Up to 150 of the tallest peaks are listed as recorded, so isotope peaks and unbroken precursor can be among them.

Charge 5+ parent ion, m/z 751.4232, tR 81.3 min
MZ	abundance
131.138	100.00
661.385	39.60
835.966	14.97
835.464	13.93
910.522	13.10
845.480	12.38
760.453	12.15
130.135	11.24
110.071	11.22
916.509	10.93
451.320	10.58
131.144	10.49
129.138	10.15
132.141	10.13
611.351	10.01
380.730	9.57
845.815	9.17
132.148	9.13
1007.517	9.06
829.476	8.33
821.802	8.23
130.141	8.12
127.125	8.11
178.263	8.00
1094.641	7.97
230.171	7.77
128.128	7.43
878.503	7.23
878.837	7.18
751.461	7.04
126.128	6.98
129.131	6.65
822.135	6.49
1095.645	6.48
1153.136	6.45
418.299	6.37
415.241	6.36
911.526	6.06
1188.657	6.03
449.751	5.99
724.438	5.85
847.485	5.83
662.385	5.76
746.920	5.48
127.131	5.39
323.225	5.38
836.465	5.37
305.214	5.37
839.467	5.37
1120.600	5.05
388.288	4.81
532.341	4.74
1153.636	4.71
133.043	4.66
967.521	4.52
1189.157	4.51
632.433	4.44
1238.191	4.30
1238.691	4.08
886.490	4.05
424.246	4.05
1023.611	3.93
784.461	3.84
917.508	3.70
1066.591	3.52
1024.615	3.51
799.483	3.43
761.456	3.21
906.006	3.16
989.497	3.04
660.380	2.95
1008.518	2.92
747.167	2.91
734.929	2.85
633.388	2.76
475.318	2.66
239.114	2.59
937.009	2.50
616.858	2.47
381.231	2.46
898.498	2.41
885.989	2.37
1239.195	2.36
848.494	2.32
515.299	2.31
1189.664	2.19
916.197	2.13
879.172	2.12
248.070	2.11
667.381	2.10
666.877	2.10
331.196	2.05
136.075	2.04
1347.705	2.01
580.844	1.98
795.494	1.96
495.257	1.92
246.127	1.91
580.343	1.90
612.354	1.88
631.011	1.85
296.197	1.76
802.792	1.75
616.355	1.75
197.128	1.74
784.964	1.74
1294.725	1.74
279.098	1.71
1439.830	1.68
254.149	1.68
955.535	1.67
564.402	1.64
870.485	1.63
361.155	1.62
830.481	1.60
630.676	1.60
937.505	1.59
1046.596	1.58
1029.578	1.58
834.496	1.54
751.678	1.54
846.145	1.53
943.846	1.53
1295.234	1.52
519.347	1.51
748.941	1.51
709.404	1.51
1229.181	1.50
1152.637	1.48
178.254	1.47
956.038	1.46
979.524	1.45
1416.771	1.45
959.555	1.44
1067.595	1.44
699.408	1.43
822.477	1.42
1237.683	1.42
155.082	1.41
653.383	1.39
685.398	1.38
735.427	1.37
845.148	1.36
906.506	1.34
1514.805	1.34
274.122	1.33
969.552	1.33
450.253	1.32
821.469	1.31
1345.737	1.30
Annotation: 126.128 = tag reporter | 127.125 = tag reporter | 127.131 = tag reporter | 128.128 = tag reporter | 129.131 = tag reporter | 129.138 = tag reporter | 130.135 = tag reporter | 130.141 = tag reporter | 131.138 = tag reporter | 131.144 = tag reporter | 132.141 = tag reporter | 132.148 = tag reporter | 133.043 = imm. C(cam) | 246.127 = internal C(cam)L-CO | 248.070 = internal SC(cam) | 274.122 = internal C(cam)L | 305.214 = tag ion | 361.155 = internal SC(cam)L | 418.299 = b1 | 451.320 = y1 | 475.318 = b2 | 532.341 = b3 | 611.351 = y2 | 612.354 = y2 iso1 | 633.388 = a4 | 661.385 = b4 | 662.385 = b4 iso1 | 724.438 = y3 | 760.453 = b5 | 761.456 = b5 iso1 | 799.483 = y8++ | 802.792 = y12+++ | 821.802 = y13+++ | 822.135 = y13+++ iso1 | 822.477 = y13+++ iso2 | 829.476 = b6-H2O | 830.481 = b6-H2O iso1 | 839.467 = y4 | 845.480 = y14+++ | 845.815 = y14+++ iso1 | 846.145 = y14+++ iso2 | 847.485 = b6 | 848.494 = b6 iso1 | 878.503 = y15+++ | 878.837 = y15+++ iso1 | 879.172 = y15+++ iso2 | 916.197 = y16+++ | 937.009 = y10++ | 937.505 = y10++ iso1 | 967.521 = y5 | 979.524 = a7 | 989.497 = b7-H2O | 1007.517 = b7 | 1008.518 = b7 iso1 | 1066.591 = y6 | 1067.595 = y6 iso1 | 1120.600 = b8 | 1294.725 = b16++ | 1295.234 = b16++ iso1
Possible sequences:
- (tmtpro)-LGGEVSC(cam)LVAGTK(tmtpro)C(cam)DK(tmtpro)VVQDLC(cam)K(tmtpro) (99%)
Modified residues: a TMTpro tag on the N-terminus, carbamidomethylation on C7, a TMTpro tag on K13, carbamidomethylation on C14, a TMTpro tag on K16, carbamidomethylation on C22 and a TMTpro tag on K23
Elemental formula: C137[13C]28H282N34[15N]8O48S3
Theoretical neutral mass: 3752.0781 Da
Matched intensity: 58%
Protein match: Electron transfer flavoprotein subunit alpha, mitochondrial (Etfa, Q99LC5)
Location: 47-69
Protein's organism: Mus musculus
Measured neutral mass: 3752.080 Da
Residues whose order the peaks leave open: T12-K13, C14-D15

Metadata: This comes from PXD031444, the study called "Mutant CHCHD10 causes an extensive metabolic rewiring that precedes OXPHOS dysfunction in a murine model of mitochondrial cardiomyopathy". Species sampled: Mus musculus. Experimental condition: material: heart. The proteins had been digested by trypsin. How were the spectra acquired? On Orbitrap Fusion Lumos, using HCD.